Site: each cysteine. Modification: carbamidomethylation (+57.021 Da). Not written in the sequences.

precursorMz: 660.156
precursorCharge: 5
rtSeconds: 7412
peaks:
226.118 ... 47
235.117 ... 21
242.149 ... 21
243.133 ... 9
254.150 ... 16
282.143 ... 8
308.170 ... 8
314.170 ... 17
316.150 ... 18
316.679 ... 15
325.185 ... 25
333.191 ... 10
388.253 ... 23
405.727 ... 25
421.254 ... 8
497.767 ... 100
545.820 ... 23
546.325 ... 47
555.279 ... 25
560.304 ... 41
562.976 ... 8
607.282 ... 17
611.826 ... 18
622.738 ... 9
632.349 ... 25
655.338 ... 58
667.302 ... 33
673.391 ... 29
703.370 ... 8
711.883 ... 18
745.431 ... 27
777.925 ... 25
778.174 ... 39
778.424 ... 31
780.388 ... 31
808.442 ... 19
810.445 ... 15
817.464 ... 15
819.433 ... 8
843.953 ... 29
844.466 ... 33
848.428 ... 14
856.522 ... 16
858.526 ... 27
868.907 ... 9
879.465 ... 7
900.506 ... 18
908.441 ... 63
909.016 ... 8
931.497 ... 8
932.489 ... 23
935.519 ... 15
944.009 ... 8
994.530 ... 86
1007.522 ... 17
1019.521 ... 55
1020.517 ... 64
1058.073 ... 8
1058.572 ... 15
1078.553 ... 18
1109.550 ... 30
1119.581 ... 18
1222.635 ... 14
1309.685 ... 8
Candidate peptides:
#1 TSPQVLGHILKPGTTESGALSLDPSHIGDLQK (prob. 0.90)
Mods: none
Calculated mass: 3295.7412 Da
Matched intensity: 41%
Backbone bonds with an ion: 10 of 31
Protein: FMR1-interacting protein NUFIP2 (Nufip2, Q5F2E7)
Residues: 569-600
Precursor neutral mass: 3295.744 Da
Annotation: y3 = 388.253; y5 = 560.304; y6 = 673.391; y7 = 810.445; y7^2 = 405.727; y9 = 994.530; y9^2 = 497.767; y10 = 1109.550; y10^2 = 555.279; y11 = 1222.635; y11^2 = 611.826; y12 = 1309.685; y12^2 = 655.338; y13^2 = 711.883; y16^2 = 819.433; y8-H2O = 879.465; y13-NH3^2 = 703.370; GAL internal = 242.149; LGH internal = 308.170; SLD internal = 316.150; PQV internal = 325.185; LGHI internal = 421.254; PSHIGD internal = 607.282; PQVLGH internal = 632.349

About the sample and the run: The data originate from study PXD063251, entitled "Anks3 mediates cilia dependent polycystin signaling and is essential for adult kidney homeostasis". The sample is from Mus musculus. The sample: strain: Pkd1 flox/flox; Pax8rtTA; TetOCre; material: primary kidney cell culture; extract: anti-Anks3 immunoprecipitate, 75 kDa gel band. Peptides were produced with trypsin as the protease. What were the spectra measured on? Q Exactive Plus.